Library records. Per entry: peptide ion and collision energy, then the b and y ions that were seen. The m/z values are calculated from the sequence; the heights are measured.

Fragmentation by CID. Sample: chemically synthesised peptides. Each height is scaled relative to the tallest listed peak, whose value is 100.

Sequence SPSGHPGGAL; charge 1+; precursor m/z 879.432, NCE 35
414.235	80	y5
466.204	77	b5
551.294	13	y6
563.257	6	b6
608.315	56	y7
620.279	14	b7
677.300	31	b8
695.347	61	y8
748.337	100	b9
792.400	8	y9

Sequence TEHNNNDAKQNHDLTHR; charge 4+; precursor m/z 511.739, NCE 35
175.119	7	y1
231.098	12	b2
263.658	3	y4^2
312.178	7	y2
321.172	5	y5^2
340.837	1	y8^3
355.646	2	b6^2
368.156	7	b3
383.535	2	y9^3
389.701	8	y6^2
407.215	87	y10^3
413.226	30	y3
445.557	11	y11^3
446.723	3	y7^2
448.678	2	b8^2
468.540	23	b12^3
482.199	14	b4
483.571	14	y12^3
506.882	1	b13^3
521.585	3	y13^3
526.310	30	y4
544.577	5	b14^3
559.600	10	y14^3
574.800	10	y9^2
578.259	2	b15^3
596.242	7	b5
605.286	100	y15^3
610.318	12	y10^2
623.946	9	b16^3
633.777	5	b11^2
641.337	20	y5
648.300	2	y16^3
667.832	5	y11^2
702.306	5	b12^2
710.285	3	b6
724.853	4	y12^2
759.819	2	b13^2
778.395	2	y6
781.875	1	y13^2
825.312	25	b7
896.349	3	b8

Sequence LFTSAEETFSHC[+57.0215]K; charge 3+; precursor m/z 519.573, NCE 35
261.160	17	b2
307.143	2	y2
339.655	1	y5^2
362.207	2	b3
390.179	4	y6^2
444.202	1	y3
454.700	2	y7^2
531.234	3	y4
554.740	5	y9^2
598.256	9	y10^2
649.319	100	b6
678.303	2	y5
705.803	1	b12^2
722.314	19	y12^2
779.350	1	y6

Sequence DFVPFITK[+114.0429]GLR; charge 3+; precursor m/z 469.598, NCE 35
175.119	2	y1
263.103	19	b2
294.185	1	y4^2
345.224	7	y3
362.171	10	b3
401.251	1	y6^2
523.311	100	y8^2
572.846	51	y9^2
688.410	1	y5

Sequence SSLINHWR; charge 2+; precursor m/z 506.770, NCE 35
175.071	8	b2
288.155	18	b3
306.654	7	y4^2
361.198	40	y2
363.196	18	y5^2
401.239	6	b4
419.714	1	b7^2
419.738	62	y6^2
463.254	27	y7^2
498.257	92	y3
612.300	100	y4
652.341	18	b6
725.384	54	y5
838.468	17	y6

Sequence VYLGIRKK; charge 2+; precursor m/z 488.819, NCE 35
147.113	5	y1
263.139	60	b2
275.208	3	y2
301.211	2	y5^2
357.753	62	y6^2
376.223	11	b3
415.766	2	b7^2
431.309	13	y3
433.245	4	b4
439.285	51	y7^2
544.393	8	y4
546.329	1	b5
601.414	76	y5
702.430	6	b6
714.498	100	y6
830.525	36	b7
877.562	5	y7